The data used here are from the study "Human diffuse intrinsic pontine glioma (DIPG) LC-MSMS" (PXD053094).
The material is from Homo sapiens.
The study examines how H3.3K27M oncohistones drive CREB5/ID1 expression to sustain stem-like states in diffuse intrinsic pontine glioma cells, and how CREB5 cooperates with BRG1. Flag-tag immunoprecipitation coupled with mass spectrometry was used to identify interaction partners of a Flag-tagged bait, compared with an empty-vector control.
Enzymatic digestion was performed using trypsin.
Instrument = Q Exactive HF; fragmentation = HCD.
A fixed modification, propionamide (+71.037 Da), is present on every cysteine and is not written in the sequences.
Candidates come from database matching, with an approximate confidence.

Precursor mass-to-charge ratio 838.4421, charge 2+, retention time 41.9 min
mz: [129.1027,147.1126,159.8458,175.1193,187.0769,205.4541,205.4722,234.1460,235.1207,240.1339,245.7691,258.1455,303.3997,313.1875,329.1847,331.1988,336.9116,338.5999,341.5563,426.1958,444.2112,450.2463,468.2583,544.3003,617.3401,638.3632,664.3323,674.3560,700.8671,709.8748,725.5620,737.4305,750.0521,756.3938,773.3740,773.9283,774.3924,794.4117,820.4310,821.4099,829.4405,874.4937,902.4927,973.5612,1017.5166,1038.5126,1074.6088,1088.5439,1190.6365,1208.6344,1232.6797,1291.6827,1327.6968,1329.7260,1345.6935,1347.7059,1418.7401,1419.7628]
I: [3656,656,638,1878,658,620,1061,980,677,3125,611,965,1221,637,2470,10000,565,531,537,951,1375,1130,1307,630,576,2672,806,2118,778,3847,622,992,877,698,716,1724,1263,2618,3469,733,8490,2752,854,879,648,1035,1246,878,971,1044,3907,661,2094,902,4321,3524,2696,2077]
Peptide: EKAN(deam)GTTVHVGIHPSK
Assignment confidence: 0.99
Other possibilities: none in contention
Theoretical neutral mass: 1674.8689 Da | Intensity explained: 69% | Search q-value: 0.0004 | Observed mass: 1674.870 Da | Order not fixed by the main ion series: G5-T6, G11-I12
Labelled peaks:
147.11: y1 +K
234.15: y2 +S
331.20: y3 +P
468.26: y4 +H
638.36: y6 +GI
737.43: y7 +V
874.49: y8 +H
973.56: y9 +V
1074.61: y10 +T
1232.68: y12 +GT
1347.71: y13 +N(deam)
674.36: y13 2+
1418.74: y14 +A
709.87: y14 2+
773.93: y15 2+ +K
258.15: b2 +EK
329.18: b3 +A
444.21: b4 +N(deam)
1208.63: b12
1345.69: b13 +H
129.10: y1-H2O
313.19: y3-H2O
450.25: y4-H2O
700.87: y14-H2O 2+
240.13: b2-H2O
426.20: b4-H2O
756.39: b15-H2O 2+
829.44: parent-H2O 2+
235.12: internal HP